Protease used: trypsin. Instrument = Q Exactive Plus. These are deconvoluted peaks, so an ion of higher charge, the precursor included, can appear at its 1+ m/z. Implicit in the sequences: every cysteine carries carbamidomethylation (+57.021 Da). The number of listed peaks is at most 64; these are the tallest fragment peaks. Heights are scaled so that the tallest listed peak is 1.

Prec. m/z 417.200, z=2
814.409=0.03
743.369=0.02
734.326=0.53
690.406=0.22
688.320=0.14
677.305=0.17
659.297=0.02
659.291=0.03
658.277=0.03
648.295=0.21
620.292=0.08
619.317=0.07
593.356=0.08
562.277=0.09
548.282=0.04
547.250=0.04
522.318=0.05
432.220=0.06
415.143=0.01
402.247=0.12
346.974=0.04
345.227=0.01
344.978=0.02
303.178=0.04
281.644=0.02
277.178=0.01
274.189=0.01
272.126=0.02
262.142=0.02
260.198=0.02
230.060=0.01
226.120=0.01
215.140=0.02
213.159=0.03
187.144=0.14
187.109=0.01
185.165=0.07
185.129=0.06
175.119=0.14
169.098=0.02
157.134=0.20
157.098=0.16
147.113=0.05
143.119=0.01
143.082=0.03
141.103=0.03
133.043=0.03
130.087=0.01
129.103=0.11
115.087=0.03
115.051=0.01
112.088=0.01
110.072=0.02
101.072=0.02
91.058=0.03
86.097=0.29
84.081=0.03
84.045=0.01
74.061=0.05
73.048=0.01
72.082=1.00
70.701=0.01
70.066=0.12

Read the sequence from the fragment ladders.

The precursor at m/z 417.200, charge 2+, has a neutral mass of 832.385 Da.

We read the y series from the C-terminus, starting from water plus a proton (19.018):
y1 175.119: +156.101 = R
y2 274.189: +99.070 = V
y3 345.227: +71.038 = A
y4 402.247: +57.020 = G
y5 562.277: +160.030 = C(+57.02)
y6 677.305: +115.028 = tentatively D
y7 734.326: +57.021 = G
Delta (MH+ - last y): 99.07 = V

b series, read from the N-terminus, beginning at a proton (1.007):
b 157.098: +156.091 = a gap, perhaps R, or G + V
b 272.126: +115.028 = tentatively D
b 659.291: +387.165 = an open gap
End of the b ladder to MH+ - H2O: 156.09 = R

Combined: VG[gap 115.028]CGAVR. These steps give only the mass of each gap.

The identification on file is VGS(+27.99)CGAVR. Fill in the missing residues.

The gap of 115.028 is S(+27.99), calculated 115.027.
The peptide's calculated mass is 832.386 Da.

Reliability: 90%
Annotation: 72.082 is imm. V, 112.088 is imm. R-NH3, 129.103 is a2, 133.043 is imm. C(cam), 157.098 is b2, 175.119 is y1, 272.126 is b3, 274.189 is y2, 281.644 is y5(2+), 345.227 is y3, 402.247 is y4, 562.277 is y5, 659.291 is b7, 677.305 is y6, 734.326 is y7